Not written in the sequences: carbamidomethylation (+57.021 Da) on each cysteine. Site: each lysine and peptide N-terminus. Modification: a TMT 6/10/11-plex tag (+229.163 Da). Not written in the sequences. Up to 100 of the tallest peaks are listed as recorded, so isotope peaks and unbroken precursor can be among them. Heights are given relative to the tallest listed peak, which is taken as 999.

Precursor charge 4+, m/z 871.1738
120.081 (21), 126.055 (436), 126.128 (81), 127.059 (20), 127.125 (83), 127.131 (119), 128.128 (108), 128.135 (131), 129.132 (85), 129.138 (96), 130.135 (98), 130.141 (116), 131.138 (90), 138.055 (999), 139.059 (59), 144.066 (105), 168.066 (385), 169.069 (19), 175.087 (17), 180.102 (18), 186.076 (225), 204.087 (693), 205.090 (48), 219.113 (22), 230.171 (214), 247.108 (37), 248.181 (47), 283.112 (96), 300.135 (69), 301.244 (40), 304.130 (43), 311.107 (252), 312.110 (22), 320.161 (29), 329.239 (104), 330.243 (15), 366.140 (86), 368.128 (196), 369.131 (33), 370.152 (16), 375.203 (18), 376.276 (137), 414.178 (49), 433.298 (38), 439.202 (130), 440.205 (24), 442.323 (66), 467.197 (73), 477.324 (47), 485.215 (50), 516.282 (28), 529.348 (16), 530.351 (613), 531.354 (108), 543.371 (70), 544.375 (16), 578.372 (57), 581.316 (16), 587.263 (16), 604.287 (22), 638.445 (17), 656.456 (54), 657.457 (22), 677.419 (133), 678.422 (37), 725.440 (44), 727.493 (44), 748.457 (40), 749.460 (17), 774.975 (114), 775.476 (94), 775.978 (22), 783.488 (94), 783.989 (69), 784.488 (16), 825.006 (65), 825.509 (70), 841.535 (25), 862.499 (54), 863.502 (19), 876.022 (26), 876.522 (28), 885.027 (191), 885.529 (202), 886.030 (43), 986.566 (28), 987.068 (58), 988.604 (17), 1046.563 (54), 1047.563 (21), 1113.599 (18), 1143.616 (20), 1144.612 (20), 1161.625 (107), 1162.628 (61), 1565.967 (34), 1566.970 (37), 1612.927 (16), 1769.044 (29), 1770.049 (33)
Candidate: VLTLANFTTK with an N-glycan of about 1915 Da, composition not settled, taking the precursor as the M+1 isotope peak
Certainty: fairly confident, 90%
Precursor neutral mass: 3480.666 Da
Interpreted peaks:
| m/z | ion |
|---|---|
| 120.081 | F immonium |
| 126.128 | reporter ion |
| 127.125 | reporter ion |
| 127.131 | reporter ion |
| 128.128 | reporter ion |
| 128.135 | reporter ion |
| 129.132 | reporter ion |
| 129.138 | reporter ion |
| 130.135 | reporter ion |
| 130.141 | reporter ion |
| 131.138 | reporter ion |
| 138.055 | HexNAc fragment oxonium |
| 139.059 | HexNAc fragment oxonium iso1 |
| 144.066 | HexNAc fragment oxonium |
| 168.066 | HexNAc-2H2O oxonium |
| 169.069 | HexNAc-2H2O oxonium iso1 |
| 186.076 | HexNAc-H2O oxonium |
| 204.087 | HexNAc oxonium |
| 205.090 | HexNAc oxonium iso1 |
| 230.171 | cleaved tag |
| 301.244 | a1 |
| 329.239 | b1 |
| 330.243 | b1 iso1 |
| 366.140 | HexHexNAc oxonium |
| 376.276 | y1 |
| 442.323 | b2 |
| 477.324 | y2 |
| 543.371 | b3 |
| 544.375 | b3 iso1 |
| 578.372 | y3 |
| 638.445 | b4-H2O |
| 656.456 | b4 |
| 657.457 | b4 iso1 |
| 725.440 | y4 |
| 727.493 | b5 |
| 783.488 | Y0 2+ |
| 783.989 | Y0 2+ iso1 |
| 784.488 | Y0 2+ iso2 |
| 841.535 | b6 |
| 885.027 | Y1 2+ |
| 885.529 | Y1 2+ iso1 |
| 886.030 | Y1 2+ iso2 |
| 986.566 | Y2 2+ |
| 987.068 | Y2 2+ iso1 |
| 988.604 | b7 |
| 1565.967 | Y0 |
| 1566.970 | Y0 iso1 |
| 1769.044 | Y1 |
| 1770.049 | Y1 iso1 |

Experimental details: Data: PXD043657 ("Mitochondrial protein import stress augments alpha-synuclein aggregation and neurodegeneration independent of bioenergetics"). The sample was prepared from Mus musculus. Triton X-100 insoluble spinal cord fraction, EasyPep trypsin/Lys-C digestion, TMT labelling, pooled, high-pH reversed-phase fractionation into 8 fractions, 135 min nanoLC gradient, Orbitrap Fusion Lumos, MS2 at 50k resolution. Digestion protease: trypsin. Analysis was carried out on Orbitrap Fusion Lumos.